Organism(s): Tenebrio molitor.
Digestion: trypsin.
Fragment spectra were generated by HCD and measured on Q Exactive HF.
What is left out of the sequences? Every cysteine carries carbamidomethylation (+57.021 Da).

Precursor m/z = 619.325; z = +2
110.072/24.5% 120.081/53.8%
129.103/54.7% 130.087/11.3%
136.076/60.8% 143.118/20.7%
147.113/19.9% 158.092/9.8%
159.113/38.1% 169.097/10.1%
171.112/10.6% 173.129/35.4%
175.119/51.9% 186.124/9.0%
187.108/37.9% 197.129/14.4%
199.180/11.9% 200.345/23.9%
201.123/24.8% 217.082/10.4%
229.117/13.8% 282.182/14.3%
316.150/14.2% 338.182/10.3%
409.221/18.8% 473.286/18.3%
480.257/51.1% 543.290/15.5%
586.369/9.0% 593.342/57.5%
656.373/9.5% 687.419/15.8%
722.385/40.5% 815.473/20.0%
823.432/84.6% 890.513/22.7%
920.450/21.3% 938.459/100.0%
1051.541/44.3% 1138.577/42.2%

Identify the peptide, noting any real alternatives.
1) VSLDTEIAAYR: very strong, 99%

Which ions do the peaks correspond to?
136.076 immonium Y | 158.092 y1-NH3 | 159.113 a2 | 169.097 b2-H2O | 173.129 int SL-CO | 175.119 y1 | 187.108 b2 | 201.123 int SL | 217.082 int DT | 229.117 int LD | 282.182 b3-H2O | 316.150 int SLD | 338.182 y2 | 409.221 y3 | 480.257 y4 | 593.342 y5 | 722.385 y6 | 823.432 y7 | 920.450 y8-H2O | 938.459 y8 | 1051.541 y9 | 1138.577 y10

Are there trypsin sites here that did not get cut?
Count: 0.